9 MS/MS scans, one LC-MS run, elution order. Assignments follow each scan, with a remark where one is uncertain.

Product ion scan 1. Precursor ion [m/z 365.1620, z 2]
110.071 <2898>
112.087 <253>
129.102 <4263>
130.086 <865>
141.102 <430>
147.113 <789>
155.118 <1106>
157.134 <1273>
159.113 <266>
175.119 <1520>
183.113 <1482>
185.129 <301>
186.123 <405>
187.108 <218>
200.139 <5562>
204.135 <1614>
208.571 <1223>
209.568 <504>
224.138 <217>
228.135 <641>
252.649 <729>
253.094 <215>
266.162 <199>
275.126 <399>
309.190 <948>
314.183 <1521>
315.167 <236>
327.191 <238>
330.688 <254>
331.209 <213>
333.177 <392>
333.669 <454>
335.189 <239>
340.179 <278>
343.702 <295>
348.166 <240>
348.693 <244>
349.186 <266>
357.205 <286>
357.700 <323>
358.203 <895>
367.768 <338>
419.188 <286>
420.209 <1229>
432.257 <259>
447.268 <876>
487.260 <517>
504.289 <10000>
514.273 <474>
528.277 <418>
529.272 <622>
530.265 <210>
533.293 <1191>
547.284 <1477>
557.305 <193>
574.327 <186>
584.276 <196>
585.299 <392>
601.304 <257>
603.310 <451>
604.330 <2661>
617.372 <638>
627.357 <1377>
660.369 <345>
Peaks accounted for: no assignments
ID: not identified
Observed mass: 728.309 Da

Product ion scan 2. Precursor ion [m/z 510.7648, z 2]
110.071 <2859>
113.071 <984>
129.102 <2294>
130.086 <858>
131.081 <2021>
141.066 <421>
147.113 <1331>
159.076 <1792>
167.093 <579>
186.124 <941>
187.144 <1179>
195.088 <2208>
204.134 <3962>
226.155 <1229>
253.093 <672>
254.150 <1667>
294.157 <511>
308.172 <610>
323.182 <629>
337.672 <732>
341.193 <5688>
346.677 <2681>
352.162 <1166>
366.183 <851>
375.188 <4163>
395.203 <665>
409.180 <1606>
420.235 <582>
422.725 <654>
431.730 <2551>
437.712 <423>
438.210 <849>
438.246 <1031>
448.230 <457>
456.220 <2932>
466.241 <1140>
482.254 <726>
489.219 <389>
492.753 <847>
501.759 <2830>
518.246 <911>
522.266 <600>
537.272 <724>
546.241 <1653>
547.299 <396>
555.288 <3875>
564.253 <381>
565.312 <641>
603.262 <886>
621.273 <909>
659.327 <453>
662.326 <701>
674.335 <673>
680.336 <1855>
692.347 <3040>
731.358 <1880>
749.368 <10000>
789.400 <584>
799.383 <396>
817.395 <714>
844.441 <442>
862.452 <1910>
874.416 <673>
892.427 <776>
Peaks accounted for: no assignments
ID: no confident match
Observed mass: 1019.515 Da

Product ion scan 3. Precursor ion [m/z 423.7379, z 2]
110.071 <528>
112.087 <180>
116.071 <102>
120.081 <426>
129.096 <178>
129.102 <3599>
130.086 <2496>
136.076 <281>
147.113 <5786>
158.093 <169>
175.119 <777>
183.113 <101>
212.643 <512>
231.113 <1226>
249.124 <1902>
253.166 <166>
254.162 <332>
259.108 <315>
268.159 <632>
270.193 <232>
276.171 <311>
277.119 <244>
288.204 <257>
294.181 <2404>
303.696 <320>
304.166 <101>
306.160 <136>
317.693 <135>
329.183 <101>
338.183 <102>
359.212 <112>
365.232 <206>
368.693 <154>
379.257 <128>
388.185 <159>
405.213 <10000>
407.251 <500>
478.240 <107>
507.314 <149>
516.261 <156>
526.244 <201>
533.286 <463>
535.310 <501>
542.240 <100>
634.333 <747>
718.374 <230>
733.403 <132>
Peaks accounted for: 175.119 y1 +R, 276.171 y2 +T, 405.213 y3 +E, 718.374 y6 +AEI, 329.183 b3 +KAE, 158.093 y1-NH3, 388.185 y3-NH3, 183.113 b2-NH3, 112.087 immonium R-NH3
ID: KAEIETR (0.45)
Observed mass: 845.461 Da
Apparently also in the isolation window: IRHQVTQVMR, charge 3, m/z 423.24; its peaks: 270.193 b2, 306.160 y2, 407.251 b3, 533.286 y4, 535.310 b4, 634.333 y5, 733.403 y6

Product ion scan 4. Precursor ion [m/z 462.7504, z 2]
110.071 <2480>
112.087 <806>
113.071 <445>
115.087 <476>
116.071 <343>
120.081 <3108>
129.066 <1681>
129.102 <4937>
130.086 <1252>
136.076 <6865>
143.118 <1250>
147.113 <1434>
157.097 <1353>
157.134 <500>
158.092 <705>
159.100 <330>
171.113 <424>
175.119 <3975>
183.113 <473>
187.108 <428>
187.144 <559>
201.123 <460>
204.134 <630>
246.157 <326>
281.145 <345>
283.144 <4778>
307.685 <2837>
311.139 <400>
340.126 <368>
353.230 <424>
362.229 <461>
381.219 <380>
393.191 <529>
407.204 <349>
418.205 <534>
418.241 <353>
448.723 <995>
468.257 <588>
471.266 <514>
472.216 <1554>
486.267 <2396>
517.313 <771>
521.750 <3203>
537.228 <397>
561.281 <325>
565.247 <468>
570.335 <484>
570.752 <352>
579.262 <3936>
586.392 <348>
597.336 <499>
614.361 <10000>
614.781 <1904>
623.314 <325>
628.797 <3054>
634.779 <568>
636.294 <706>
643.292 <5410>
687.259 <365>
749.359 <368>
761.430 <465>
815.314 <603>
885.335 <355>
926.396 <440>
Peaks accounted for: 147.113 y1 +K, 418.241 y3 +RD, 517.313 y4 +V, 614.361 y5 +P, 307.685 y5²⁺, 761.430 y6 +F, 381.219 y6²⁺, 311.139 b2 +YF, 129.102 y1-H2O, 130.086 y1-NH3, 597.336 y5-NH3, 283.144 a2, 353.230 PVR internal, 468.257 PVRD internal, 112.087 immonium R-NH3, 120.081 immonium F, 136.076 immonium Y
ID: YFPVRDK (0.85)
Mods: none | Elemental formula: C44H65N11O11 | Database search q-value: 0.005 | Observed mass: 923.486 Da

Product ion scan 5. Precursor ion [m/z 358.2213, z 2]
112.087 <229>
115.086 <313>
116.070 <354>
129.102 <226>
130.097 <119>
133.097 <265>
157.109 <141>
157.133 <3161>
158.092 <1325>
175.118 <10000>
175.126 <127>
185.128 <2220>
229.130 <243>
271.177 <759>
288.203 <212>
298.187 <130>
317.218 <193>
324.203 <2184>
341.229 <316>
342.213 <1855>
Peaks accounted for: no assignments
ID: no reliable match
Observed mass: 714.428 Da

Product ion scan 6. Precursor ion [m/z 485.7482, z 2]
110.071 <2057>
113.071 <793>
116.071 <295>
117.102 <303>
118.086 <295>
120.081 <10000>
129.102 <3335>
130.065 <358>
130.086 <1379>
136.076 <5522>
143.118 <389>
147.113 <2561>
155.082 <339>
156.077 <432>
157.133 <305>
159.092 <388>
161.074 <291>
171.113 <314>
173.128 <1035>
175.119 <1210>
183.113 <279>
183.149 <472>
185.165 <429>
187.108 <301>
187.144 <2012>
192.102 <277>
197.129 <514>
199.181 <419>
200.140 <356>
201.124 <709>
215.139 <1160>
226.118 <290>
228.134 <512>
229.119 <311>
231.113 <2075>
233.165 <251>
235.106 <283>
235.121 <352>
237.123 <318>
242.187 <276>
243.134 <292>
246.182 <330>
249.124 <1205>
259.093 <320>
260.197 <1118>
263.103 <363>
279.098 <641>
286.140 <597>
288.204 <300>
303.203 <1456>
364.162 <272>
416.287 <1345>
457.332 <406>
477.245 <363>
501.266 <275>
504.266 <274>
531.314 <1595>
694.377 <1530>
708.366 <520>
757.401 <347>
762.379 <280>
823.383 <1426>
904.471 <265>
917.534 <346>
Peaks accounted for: 147.113 y1 +K, 246.182 y2 +V, 303.203 y3 +G, 416.287 y4 +I, 531.314 y5 +D, 694.377 y6 +Y, 129.102 y1-H2O, 130.086 y1-NH3, 249.124 a2, 143.118 IG-CO internal, 171.113 IG internal, 201.124 DI-CO internal, 229.119 DI internal, 279.098 YD internal, 286.140 DIG internal, 120.081 immonium F, 136.076 immonium Y
ID: EFYDIGVK (0.95)
Mods: none | Elemental formula: C46H67N9O14 | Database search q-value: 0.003 | Observed mass: 969.482 Da

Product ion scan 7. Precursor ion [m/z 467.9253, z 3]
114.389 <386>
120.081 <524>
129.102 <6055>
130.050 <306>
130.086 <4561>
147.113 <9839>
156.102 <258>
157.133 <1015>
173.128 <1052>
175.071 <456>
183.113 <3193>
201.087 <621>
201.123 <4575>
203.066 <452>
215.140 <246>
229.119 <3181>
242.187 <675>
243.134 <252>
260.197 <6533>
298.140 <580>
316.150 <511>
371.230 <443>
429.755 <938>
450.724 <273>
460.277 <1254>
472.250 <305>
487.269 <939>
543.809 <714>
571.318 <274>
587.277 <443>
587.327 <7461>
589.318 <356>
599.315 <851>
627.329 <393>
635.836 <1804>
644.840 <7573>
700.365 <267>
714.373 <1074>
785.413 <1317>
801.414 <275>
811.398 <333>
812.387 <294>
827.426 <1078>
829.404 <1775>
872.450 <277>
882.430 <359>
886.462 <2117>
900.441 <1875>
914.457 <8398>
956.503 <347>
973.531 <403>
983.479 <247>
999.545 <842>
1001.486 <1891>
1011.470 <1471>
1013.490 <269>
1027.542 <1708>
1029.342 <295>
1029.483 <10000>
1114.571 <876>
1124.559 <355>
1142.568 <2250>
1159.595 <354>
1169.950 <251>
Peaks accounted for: no assignments
ID: unassigned
Observed mass: 1400.754 Da

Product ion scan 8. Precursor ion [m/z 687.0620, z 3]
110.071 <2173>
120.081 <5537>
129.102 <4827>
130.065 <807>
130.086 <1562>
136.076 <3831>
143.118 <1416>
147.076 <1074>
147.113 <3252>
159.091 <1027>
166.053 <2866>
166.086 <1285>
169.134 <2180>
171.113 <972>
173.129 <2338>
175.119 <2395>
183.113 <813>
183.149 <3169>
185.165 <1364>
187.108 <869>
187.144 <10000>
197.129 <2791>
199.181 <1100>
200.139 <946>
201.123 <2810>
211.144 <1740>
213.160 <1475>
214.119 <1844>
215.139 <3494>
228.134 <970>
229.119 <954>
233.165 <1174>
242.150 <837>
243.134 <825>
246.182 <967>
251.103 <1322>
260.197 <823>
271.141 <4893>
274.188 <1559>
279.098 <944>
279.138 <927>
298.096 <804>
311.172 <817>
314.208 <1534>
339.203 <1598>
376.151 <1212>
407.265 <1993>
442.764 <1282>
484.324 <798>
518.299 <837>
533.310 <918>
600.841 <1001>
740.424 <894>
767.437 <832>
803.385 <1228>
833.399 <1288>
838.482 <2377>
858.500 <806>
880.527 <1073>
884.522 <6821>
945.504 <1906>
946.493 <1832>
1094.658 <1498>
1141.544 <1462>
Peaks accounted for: 147.113 y1 +K, 246.182 y2 +V, 173.129 y3²⁺ +V, 533.310 y5 +GM, 740.424 y13²⁺, 838.482 y15²⁺ +PV, 214.119 b2 +VN, 271.141 b3 +G, 129.102 y1-H2O, 130.086 y1-NH3, 110.071 immonium H
ID: VNGLPVVNEQHLLIGMVVK (0.90)
Mods: none | Elemental formula: C93H159N25O25S | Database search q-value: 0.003 | Observed mass: 2058.164 Da

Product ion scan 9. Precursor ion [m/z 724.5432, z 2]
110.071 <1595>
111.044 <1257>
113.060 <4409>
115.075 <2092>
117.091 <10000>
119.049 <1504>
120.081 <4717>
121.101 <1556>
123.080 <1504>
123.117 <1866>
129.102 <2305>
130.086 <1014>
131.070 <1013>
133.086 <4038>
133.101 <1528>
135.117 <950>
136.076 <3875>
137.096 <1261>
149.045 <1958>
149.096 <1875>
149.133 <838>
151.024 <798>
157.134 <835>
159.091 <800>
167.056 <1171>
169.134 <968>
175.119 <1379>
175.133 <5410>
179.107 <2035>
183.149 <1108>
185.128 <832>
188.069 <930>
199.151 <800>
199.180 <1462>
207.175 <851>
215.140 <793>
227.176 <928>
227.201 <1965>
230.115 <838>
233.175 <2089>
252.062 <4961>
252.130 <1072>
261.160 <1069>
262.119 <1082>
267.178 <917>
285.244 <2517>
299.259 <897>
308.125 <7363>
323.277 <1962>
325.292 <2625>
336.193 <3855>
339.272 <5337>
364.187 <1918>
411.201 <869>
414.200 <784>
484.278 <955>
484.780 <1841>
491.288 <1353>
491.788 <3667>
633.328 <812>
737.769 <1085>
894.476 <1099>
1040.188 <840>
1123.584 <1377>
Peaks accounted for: no assignments
ID: unidentified
Observed mass: 1447.072 Da

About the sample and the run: Digestion: trypsin. The peptide ions were fragmented by HCD; the mass spectrometer was Orbitrap Exploris 480.